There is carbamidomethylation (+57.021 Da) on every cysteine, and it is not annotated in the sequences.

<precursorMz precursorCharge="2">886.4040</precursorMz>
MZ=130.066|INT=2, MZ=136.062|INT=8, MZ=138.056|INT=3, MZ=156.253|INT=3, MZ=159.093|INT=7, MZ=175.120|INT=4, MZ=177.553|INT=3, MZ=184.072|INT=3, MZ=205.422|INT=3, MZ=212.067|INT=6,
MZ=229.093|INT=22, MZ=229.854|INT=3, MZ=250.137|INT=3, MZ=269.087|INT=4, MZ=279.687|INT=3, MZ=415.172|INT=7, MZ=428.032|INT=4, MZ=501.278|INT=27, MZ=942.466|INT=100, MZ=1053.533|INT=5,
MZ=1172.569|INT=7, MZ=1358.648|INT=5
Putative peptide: NNWGQTEPSQEPSAAR
Confidence in the match: strong, 90%
Modified residues: none
Elemental formula: C73H110N24O28
Monoisotopic mass: 1770.7921 Da
Intensity explained: 77%
Backbone bonds with an ion: 6 of 15
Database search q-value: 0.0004
Observed mass: 1770.793 Da
Fragment matches: Imm-W at 159.093, y1 at 175.120, b2-NH3 at 212.067, b2 at 229.093, b3 at 415.172, y5 at 501.278, y9 at 942.466, y11 at 1172.569

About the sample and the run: Runs appear to be phosphoproteomic analyses (HAMMOC phosphopeptide enrichment) of Klebsiella pneumoniae and a magA-related sample. Protein cleavage by trypsin.